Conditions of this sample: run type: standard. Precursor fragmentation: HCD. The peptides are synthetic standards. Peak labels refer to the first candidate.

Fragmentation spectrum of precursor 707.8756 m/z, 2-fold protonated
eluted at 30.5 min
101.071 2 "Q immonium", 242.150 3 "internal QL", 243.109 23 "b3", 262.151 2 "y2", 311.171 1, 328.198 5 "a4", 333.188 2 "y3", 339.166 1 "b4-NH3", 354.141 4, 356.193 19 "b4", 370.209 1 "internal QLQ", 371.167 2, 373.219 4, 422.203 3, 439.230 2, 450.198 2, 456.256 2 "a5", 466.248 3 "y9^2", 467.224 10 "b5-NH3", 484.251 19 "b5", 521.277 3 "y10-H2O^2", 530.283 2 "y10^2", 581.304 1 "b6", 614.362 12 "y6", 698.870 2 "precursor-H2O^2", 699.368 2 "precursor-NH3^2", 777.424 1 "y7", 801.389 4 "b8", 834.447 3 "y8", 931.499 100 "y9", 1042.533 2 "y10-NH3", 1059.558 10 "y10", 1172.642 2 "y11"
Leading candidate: GGQLQPGYPALASR (99%)
Mods: none
Molecular formula: C62H99N19O19
Error: +0.1 ppm
Backbone bonds with an ion: 8 of 13
Observed mass: 1413.737 Da